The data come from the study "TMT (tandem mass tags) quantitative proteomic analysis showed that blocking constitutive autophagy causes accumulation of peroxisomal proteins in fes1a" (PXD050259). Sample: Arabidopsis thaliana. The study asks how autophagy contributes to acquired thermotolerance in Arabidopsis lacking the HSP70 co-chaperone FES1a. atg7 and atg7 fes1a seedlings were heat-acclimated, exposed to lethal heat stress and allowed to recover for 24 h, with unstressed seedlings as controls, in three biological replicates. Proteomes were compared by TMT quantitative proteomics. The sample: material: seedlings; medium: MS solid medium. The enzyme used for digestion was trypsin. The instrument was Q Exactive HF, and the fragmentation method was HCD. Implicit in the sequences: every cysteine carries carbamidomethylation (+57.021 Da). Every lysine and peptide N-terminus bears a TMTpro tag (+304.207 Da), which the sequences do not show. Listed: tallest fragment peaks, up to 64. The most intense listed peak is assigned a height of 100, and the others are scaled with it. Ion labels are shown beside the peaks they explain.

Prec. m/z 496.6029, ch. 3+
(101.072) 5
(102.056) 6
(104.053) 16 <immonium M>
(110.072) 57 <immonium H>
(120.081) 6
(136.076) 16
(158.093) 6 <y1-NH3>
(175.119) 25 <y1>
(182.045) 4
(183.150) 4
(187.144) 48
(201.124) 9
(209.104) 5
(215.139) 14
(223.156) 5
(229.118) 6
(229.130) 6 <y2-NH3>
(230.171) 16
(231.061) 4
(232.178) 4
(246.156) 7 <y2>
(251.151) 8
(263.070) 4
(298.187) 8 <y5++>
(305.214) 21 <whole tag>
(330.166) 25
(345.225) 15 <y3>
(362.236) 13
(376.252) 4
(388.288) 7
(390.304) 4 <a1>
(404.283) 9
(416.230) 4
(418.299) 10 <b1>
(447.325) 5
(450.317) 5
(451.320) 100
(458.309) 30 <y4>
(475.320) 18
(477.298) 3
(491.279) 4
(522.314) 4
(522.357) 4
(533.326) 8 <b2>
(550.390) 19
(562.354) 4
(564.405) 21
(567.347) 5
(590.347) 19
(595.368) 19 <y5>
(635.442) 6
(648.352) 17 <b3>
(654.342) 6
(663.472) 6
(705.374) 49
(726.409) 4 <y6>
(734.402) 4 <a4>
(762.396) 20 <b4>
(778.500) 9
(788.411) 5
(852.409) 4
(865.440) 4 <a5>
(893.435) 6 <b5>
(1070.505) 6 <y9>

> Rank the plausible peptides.
LDDNMHLVAR, 99%

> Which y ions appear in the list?
y1, y2, y3, y4, y5, y6 and y9.